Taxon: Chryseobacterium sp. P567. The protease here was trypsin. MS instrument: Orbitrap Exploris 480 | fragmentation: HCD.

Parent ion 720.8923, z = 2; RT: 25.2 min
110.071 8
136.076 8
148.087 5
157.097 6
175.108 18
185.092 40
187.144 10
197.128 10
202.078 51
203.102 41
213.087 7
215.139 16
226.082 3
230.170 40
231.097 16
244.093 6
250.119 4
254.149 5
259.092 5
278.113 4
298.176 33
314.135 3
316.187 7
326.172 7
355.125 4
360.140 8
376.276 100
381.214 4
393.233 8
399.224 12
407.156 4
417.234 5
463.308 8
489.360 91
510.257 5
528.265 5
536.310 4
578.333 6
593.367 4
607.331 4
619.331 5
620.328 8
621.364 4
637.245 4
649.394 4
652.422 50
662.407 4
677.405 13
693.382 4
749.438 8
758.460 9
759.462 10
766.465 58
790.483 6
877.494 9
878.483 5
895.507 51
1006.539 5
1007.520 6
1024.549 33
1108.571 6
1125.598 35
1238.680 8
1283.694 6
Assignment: TTLTEENYLK(tmt)
Probability correct: 0.99
Modifications: a TMT 6/10/11-plex tag on K10 | Error: -0.7 ppm | Intensity explained: 79% | Bond coverage: 8 of 9
Peak labels:
136.076 → Y immonium
175.108 → a2
185.092 → b2-H2O
187.144 → internal TL-CO
197.128 → internal TL-H2O
203.102 → b2
213.087 → internal TE-H2O
215.139 → internal TL
226.082 → internal EN-H2O
230.170 → tag ion
231.097 → internal TE
244.093 → internal EN
250.119 → internal NY-CO
259.092 → internal EE
278.113 → internal NY
298.176 → b3-H2O
316.187 → b3
360.140 → internal TEE
376.276 → y1
399.224 → b4-H2O
407.156 → internal ENY
417.234 → b4
489.360 → y2
528.265 → b5-H2O
652.422 → y3
749.438 → y4-NH3
766.465 → y4
877.494 → y5-H2O
878.483 → y5-NH3
895.507 → y5
1006.539 → y6-H2O
1007.520 → y6-NH3
1024.549 → y6
1108.571 → y7-NH3
1125.598 → y7
1238.680 → y8